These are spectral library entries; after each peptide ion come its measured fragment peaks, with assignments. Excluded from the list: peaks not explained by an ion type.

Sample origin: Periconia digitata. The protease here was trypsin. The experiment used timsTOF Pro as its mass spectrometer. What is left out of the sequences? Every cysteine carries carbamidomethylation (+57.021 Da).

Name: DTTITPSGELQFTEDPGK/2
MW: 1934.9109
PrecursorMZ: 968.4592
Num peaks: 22
300.115 26 b3-H2O
318.121 6 b3
413.200 26 b4-H2O
416.208 7 y4
431.214 15 b4
514.246 32 b5-H2O
532.255 86 b5
629.316 6 b6
693.824 6 y13-H2O++
716.336 3 b7
753.353 44 y14++
793.361 7 y7
809.893 9 y15++
921.421 10 y8
959.454 11 parent-H2O++
1015.501 4 b10
1034.502 9 y9
1143.561 4 b11
1386.639 3 y13-H2O
1404.655 100 y13
1505.700 19 y14
1719.823 9 y16
Conf.: 99%

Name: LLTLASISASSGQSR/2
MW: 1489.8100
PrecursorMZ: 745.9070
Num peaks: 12
441.304 6 b4
447.227 6 y4
534.259 4 y5
599.371 9 b6
621.291 20 y6
692.327 20 y7
761.349 7 y8-H2O
779.358 100 y8
799.492 7 b8
979.475 70 y10
1032.498 18 y11-H2O
1050.519 56 y11
Conf.: 99%

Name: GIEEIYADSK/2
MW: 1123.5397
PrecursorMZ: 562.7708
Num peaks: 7
349.164 15 y3
420.202 12 y4
429.193 11 b4
583.265 33 y5
825.390 46 y7
936.424 18 y8-H2O
954.432 100 y8
Conf.: 99%

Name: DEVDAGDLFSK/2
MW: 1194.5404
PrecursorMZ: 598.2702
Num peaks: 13
217.080 3 a2
245.076 3 b2
344.141 6 b3
381.214 3 y3
530.210 4 b5
587.222 3 b6
589.279 5 parent-H2O++
666.343 28 y6
737.379 45 y7
797.333 3 b8-H2O
834.407 5 y8-H2O
852.405 100 y8
951.479 21 y9
Conf.: 99%